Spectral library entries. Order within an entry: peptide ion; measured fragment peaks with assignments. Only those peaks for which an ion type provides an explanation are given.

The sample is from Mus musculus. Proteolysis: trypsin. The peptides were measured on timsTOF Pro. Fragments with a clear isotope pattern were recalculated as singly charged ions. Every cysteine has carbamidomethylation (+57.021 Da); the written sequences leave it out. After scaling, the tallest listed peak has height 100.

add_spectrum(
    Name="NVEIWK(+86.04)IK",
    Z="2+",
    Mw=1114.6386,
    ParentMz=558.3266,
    peak_list=[(214.118, 1, "b2"), (260.200, 4, "y2"), (325.155, 1, "b3-H2O"), (343.159, 5, "b3"), (428.247, 1, "a4"), (456.246, 3, "b4"), (474.329, 3, "y3"), (643.344, 3, "int(EIWK(+86.04))"), (660.408, 34, "y4"), (773.493, 40, "y5"), (856.450, 2, "b6"), (884.525, 5, "y6-H2O"), (902.535, 100, "y6"), (969.536, 2, "b7"), (1001.607, 2, "y7")]
)
Assignment confidence: fairly confident